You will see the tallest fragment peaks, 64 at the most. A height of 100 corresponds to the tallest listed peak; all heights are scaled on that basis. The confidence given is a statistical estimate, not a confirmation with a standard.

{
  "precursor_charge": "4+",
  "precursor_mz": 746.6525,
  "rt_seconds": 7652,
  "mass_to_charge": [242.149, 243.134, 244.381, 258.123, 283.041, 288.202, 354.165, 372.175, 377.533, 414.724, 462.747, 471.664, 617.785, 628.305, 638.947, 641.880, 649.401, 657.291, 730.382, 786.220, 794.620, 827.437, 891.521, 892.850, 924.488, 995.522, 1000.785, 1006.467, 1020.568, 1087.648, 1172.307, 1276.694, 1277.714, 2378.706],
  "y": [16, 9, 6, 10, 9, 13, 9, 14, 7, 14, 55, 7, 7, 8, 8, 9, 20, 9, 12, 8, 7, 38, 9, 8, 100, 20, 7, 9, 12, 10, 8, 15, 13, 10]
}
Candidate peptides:
#1 AAVAWEPNKPLVIEEIEVAPPQANELR, 90%
PTMs: none | Calculated monoisotopic mass: 2982.5815 Da | Mass error: -0.2 ppm | Cleavages seen: 8 of 26 | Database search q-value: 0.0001 | Protein: Alcohol dehydrogenase 1 (LOC115566466, A0A671WN04) | Position in protein: 12-38 | Species: Sparus aurata
Peak labels:
242.149: b3+
243.134: IE internal
258.123: AW internal
288.202: y2+
354.165: IEE-H2O internal
372.175: IEE internal
462.747: y8++
628.305: b6+
649.401: PNKPLV internal
730.382: y6+
827.437: y7+
924.488: y8+
995.522: y9+
1276.694: b12+

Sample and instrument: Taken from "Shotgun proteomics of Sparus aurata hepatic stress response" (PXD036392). The sample was prepared from Sparus aurata. The sample: material: liver; trial: overcrowding; time: 54 days. enzyme=trypsin. Instrument | Q Exactive.